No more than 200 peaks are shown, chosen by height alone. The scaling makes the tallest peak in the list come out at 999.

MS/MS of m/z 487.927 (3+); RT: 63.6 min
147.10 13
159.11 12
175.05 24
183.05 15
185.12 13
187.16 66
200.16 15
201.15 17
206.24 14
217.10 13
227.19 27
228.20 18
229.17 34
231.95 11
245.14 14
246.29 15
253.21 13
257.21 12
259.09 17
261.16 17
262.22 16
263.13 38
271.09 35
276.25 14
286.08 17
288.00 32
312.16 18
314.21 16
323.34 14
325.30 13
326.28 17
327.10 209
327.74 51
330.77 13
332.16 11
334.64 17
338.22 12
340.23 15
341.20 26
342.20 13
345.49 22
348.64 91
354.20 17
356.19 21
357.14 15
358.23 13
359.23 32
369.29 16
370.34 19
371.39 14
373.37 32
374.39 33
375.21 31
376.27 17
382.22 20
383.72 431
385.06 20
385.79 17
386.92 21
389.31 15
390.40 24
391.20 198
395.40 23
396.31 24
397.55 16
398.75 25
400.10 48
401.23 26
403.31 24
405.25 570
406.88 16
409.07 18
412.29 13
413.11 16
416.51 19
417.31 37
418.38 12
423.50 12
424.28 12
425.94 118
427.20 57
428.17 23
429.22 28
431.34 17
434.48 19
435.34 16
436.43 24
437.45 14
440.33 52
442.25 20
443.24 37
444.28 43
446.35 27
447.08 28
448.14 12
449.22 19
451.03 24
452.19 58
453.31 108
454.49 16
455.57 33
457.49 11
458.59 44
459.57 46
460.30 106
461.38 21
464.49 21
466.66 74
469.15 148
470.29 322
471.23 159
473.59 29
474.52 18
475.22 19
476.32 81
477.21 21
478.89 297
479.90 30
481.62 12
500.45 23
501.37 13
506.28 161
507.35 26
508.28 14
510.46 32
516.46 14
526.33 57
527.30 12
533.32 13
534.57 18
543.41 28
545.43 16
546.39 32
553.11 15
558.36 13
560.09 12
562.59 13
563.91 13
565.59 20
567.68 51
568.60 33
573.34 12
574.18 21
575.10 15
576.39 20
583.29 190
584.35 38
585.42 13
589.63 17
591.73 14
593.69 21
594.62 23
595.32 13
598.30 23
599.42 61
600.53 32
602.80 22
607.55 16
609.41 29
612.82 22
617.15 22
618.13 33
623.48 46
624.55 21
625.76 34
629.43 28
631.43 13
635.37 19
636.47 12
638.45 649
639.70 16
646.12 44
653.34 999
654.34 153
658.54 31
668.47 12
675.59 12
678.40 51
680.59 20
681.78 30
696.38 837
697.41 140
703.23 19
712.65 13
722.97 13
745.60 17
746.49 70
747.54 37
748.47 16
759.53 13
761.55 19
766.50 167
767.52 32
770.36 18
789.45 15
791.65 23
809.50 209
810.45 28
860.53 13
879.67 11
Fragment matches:
  391.20 y3+
  506.28 y4+
  653.34 y5+
  327.10 y5++
  766.50 y6+
  383.72 y6++
  469.15 y8++
  638.45 y11++
  187.16 b2+
  526.33 b5+
  583.29 b6+
  696.38 b7+
  348.64 b7++
  809.50 b8+
  405.25 b8++
  478.89 b9++
  507.35 y4+ iso1
  527.30 b5+ iso1
  584.35 b6+ iso1
  654.34 y5+ iso1
  697.41 b7+ iso1
  767.52 y6+ iso1
  810.45 b8+ iso1
Candidate peptides:
#1 VSPELGLIFDPM[Oxidation]K (confidence 0.99)
Modifications: oxidation on M12; Chemical formula: C67H108N14O20S; Matched intensity: 55%; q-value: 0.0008; Observed mass: 1460.759 Da

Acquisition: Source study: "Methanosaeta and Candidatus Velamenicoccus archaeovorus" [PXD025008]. Recorded for this sample: run type: fraction series; organism: Methanosaeta and Candidatus Velamenicoccus archaeovorus (enrichment culture); material: cells; medium: methanogenic medium with limonene as carbon source; fraction: gel slice 10. Proteins were proteolysed with trypsin. The measurements used LTQ Orbitrap Velos as the mass spectrometer and CID for fragmentation. Low-resolution MS/MS; allow 0.5 m/z on fragment masses.